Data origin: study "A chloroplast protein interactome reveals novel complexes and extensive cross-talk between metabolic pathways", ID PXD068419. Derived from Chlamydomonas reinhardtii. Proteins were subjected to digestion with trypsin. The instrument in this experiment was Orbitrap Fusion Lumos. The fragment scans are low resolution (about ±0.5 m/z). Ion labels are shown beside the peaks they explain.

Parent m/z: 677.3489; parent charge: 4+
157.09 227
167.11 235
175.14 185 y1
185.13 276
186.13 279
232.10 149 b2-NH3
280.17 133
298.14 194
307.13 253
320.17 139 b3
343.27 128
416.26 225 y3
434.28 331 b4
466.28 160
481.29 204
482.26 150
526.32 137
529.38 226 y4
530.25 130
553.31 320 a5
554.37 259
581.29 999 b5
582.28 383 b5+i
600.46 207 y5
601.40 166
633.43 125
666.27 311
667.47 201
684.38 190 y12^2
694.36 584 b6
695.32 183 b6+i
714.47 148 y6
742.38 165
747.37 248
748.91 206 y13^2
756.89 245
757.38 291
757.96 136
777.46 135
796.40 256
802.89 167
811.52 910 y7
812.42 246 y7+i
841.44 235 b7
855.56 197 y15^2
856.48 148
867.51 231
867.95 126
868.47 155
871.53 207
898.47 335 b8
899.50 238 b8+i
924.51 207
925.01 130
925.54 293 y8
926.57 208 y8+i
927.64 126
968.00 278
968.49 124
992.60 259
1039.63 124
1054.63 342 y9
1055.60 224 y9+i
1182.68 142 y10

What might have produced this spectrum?
[Gln->pyro-Glu]-QHANFLFGVNVENAKENPNALLQR
Chance of being right: 0.99

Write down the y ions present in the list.
y1, y3, y4, y5, y6, y7, y8, y9, y10, y12, y13 and y15.